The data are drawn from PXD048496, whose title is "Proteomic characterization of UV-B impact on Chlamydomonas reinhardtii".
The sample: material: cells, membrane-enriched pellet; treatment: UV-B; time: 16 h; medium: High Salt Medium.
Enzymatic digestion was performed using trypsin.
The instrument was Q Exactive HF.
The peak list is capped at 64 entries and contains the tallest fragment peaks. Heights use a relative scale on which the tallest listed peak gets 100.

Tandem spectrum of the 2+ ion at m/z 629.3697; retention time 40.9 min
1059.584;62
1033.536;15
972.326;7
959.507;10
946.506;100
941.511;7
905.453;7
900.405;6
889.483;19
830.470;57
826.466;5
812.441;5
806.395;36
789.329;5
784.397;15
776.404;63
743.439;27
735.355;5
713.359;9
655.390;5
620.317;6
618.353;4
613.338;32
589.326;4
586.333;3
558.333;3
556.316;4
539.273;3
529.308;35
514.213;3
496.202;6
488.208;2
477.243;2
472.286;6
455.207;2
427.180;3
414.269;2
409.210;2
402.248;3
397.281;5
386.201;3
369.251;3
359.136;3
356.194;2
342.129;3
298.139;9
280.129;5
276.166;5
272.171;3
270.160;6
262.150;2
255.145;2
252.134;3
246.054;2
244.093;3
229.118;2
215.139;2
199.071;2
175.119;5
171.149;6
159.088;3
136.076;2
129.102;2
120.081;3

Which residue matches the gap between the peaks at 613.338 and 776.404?
The peaks are 163.066 apart, matching tyrosine (Y) with residue mass 163.063.

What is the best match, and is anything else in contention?
VVIGLYGNAVPR
Probability: 99%
Runners-up: none

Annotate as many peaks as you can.
m/z 136.076: Y immonium
m/z 171.149: a2
m/z 175.119: y1
m/z 255.145: y2-NH3
m/z 272.171: y2
m/z 369.251: b4
m/z 556.316: y5
m/z 613.338: y6
m/z 776.404: y7
m/z 889.483: y8
m/z 946.506: y9
m/z 1059.584: y10

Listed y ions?
y1, y2, y5, y6, y7, y8, y9 and y10.

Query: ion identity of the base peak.
mz=946.506; ion=y9; description=the last 9 residues (GLYGNAVPR), charge 1+

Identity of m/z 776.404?
That's y7 at m/z 776.404, in other words the last 7 residues (YGNAVPR), charge 1+.

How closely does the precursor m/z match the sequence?
The calculated value is m/z 629.3693, and the resulting error is +0.6 ppm.